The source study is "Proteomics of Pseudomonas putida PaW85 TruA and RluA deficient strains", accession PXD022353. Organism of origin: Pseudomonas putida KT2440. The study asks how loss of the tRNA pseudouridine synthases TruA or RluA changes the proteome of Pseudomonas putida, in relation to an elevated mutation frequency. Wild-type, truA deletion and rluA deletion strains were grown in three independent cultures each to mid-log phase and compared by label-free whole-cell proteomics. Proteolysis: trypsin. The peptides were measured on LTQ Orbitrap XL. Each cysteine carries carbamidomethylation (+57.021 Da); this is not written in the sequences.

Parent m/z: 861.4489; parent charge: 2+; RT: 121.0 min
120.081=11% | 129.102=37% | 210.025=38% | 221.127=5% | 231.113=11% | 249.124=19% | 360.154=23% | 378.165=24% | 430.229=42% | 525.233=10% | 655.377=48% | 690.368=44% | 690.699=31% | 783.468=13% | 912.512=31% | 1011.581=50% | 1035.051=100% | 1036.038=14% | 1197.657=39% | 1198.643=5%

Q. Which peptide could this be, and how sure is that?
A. FTEFWVEKPKPADK
Confidence in the match: 0.99

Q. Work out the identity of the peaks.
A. 120.081 immonium F, 129.102 y1-H2O, 221.127 a2, 231.113 b2-H2O, 249.124 b2, 360.154 b3-H2O, 378.165 b3, 430.229 y4, 525.233 b4, 655.377 y6, 783.468 y7, 912.512 y8, 1011.581 y9, 1197.657 y10

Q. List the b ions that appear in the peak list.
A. b2, b3 and b4.

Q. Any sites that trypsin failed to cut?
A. No, none.

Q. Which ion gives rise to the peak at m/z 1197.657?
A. The identity of the m/z 1197.657 peak is y10: the last 10 residues (WVEKPKPADK), charge 1+.

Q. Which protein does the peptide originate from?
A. Glucans biosynthesis protein G (opgG, Q88D03), residues 183 to 196.